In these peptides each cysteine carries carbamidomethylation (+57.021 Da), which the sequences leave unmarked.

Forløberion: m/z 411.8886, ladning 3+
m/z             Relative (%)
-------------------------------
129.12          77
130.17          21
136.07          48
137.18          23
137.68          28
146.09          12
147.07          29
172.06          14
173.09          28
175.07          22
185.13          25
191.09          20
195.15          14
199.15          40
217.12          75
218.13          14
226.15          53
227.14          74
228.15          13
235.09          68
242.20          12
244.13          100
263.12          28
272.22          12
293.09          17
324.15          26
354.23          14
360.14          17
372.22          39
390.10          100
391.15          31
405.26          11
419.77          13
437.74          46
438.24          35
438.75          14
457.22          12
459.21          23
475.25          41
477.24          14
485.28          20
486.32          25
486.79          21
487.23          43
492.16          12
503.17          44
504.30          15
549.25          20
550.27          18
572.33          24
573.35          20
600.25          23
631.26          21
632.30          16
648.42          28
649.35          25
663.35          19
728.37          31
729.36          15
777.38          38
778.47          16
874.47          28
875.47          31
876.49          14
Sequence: FDPPEYIKPK (99%)
Formula: C60H88N12O16 | Precursor mass error: -0.1 ppm | Cleavages seen: 8 of 9 | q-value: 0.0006 | Neutral mass: 1232.644 Da | Residues whose order the peaks leave open: F1-D2
Peaks accounted for: 129.12 [y1-H2O+], 136.07 [immonium Y], 147.07 [y1+], 217.12 [y5+++], 226.15 [y2-H2O+], 235.09 [a2+], 244.13 [y2+], 263.12 [b2+], 354.23 [y3-H2O+], 360.14 [b3+], 372.22 [y3+], 437.74 [y7++], 457.22 [b4+], 485.28 [y4+], 486.32 [y8++], 648.42 [y5+], 777.38 [y6+], 778.47 [y6+ 13C], 874.47 [y7+]

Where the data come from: The sample was prepared from Trichodesmium erythraeum IMS101. Experimental condition: strain: IMS101. Proteins were subjected to digestion with trypsin. The instrument used was Orbitrap Fusion. The fragment scans are low resolution (about ±0.5 m/z).